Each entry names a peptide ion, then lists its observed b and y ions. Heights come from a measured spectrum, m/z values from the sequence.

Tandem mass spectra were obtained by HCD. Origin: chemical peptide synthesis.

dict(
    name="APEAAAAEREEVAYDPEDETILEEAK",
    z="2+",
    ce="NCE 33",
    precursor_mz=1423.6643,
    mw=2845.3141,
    peakList=[(298.14,16,"b3"),(347.19,12,"y3"),(440.21,11,"b5"),(476.24,12,"y4"),(589.32,24,"y5"),(702.40,13,"y6"),(1125.52,20,"b11"),(1224.59,24,"b12"),(1273.62,61,"y11"),(1295.62,16,"b13"),(1388.64,13,"y12"),(1458.69,20,"b14"),(1573.71,100,"b15")]
)

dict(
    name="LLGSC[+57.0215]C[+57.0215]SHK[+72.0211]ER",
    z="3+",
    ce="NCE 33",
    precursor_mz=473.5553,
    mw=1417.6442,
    peakList=[(175.12,45,"y1"),(227.18,26,"b2"),(304.16,47,"y2"),(321.17,12,"y4++"),(364.69,7,"y5++"),(504.28,68,"y3"),(641.34,71,"y4"),(728.37,100,"y5")]
)

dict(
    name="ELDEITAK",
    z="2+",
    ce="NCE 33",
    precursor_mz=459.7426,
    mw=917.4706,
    peakList=[(147.11,77,"y1"),(218.15,58,"y2"),(243.13,11,"b2"),(319.20,99,"y3"),(338.68,2,"y6++"),(358.16,14,"b3"),(432.28,57,"y4"),(561.32,30,"y5"),(600.29,6,"b5"),(676.35,100,"y6"),(789.44,7,"y7")]
)

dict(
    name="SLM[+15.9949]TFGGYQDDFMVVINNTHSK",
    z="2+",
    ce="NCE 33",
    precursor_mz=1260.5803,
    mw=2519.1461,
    peakList=[(147.11,37,"y1"),(201.12,57,"b2"),(1289.67,86,"y11"),(1404.69,100,"y12")]
)

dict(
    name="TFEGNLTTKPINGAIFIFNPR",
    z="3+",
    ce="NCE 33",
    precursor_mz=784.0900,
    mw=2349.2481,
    peakList=[(175.12,10,"y1"),(249.12,38,"b2"),(272.17,10,"y2"),(378.17,6,"b3"),(386.21,9,"y3"),(533.28,33,"y4"),(646.37,36,"y5"),(662.31,6,"b6"),(679.88,3,"y12++"),(743.93,7,"y13++"),(793.44,79,"y6"),(794.45,29,"y14++"),(844.98,13,"y15++"),(901.52,4,"y16++"),(906.52,32,"y7"),(958.54,4,"y17++"),(977.56,7,"y8"),(987.05,12,"y18++"),(1034.58,14,"y9"),(1051.57,16,"y19++"),(1148.62,26,"y10"),(1261.71,5,"y11"),(1358.76,100,"y12"),(1444.74,5,"b14"),(1486.85,6,"y13"),(1587.90,5,"y14")]
)

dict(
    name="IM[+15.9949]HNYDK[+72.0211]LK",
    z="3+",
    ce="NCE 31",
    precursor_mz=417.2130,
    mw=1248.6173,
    peakList=[(147.11,68,"y1"),(199.60,3,"b3++"),(256.62,1,"b4++"),(260.20,50,"y2"),(261.13,20,"b2"),(338.15,1,"b5++"),(369.71,1,"y5++"),(395.66,12,"b6++"),(398.19,26,"b3"),(426.73,7,"y6++"),(460.31,51,"y3"),(495.26,43,"y7++"),(495.72,2,"b7++"),(512.23,15,"b4"),(552.26,4,"b8++"),(568.77,100,"y8++"),(575.34,81,"y4"),(675.29,2,"b5"),(738.40,33,"y5"),(852.45,53,"y6"),(989.51,5,"y7")]
)

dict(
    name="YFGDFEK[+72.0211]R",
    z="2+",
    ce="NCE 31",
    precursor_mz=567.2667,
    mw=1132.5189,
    peakList=[(175.12,25,"y1"),(311.14,18,"b2"),(326.18,2,"y4++"),(368.16,5,"b3"),(375.24,18,"y2"),(383.69,2,"y5++"),(412.20,1,"y6++"),(483.19,3,"b4"),(485.74,3,"y7++"),(504.28,13,"y3"),(630.26,1,"b5"),(651.35,28,"y4"),(766.37,9,"y5"),(823.39,100,"y6"),(970.46,35,"y7")]
)

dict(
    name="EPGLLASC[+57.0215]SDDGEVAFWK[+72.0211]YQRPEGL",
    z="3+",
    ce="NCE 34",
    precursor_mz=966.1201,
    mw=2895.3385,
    peakList=[(227.10,45,"b2"),(284.12,23,"b3"),(415.22,49,"y4"),(510.29,17,"b5"),(571.32,69,"y5"),(699.38,32,"y6"),(862.44,100,"y7"),(1062.56,68,"y8"),(1248.64,67,"y9"),(1395.71,49,"y10"),(1466.74,20,"y11"),(1565.81,17,"y12")]
)

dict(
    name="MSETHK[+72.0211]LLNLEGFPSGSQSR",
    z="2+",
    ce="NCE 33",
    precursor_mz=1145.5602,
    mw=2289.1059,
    peakList=[(175.12,85,"y1"),(718.35,77,"y7"),(786.35,79,"b6"),(899.43,75,"b7"),(1051.48,56,"y10"),(1278.61,100,"y12"),(1391.69,60,"y13"),(1504.78,88,"y14")]
)

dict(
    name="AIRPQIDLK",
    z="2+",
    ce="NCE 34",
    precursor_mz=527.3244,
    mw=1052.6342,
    peakList=[(147.11,25,"y1"),(185.13,2,"b2"),(260.20,33,"y2"),(283.67,1,"b5++"),(340.22,1,"b6++"),(341.23,9,"b3"),(357.21,1,"y6++"),(375.22,3,"y3"),(397.73,2,"b7++"),(435.26,1,"y7++"),(438.28,1,"b4"),(454.27,1,"b8++"),(488.31,1,"y4"),(491.81,1,"y8++"),(566.34,8,"b5"),(679.42,4,"b6"),(713.42,4,"y6"),(794.45,100,"b7"),(869.52,2,"y7"),(907.54,10,"b8"),(982.60,1,"y8")]
)

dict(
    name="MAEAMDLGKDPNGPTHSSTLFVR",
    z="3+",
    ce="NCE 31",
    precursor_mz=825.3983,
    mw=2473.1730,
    peakList=[(175.12,21,"y1"),(274.19,4,"y2"),(421.26,7,"y3"),(473.76,4,"y8++"),(524.28,1,"y9++"),(534.21,1,"b5"),(534.34,1,"y4"),(572.81,4,"y10++"),(601.32,22,"y11++"),(635.39,4,"y5"),(658.34,4,"y12++"),(706.87,100,"y13++"),(714.32,2,"b14++"),(722.42,7,"y6"),(764.38,29,"y14++"),(809.45,15,"y7"),(946.51,9,"y8"),(1036.52,3,"y19++"),(1047.56,3,"y9"),(1062.46,1,"b10"),(1072.03,1,"y20++"),(1144.61,12,"y10"),(1201.63,8,"y11"),(1315.68,6,"y12"),(1412.73,12,"y13"),(1527.76,3,"y14")]
)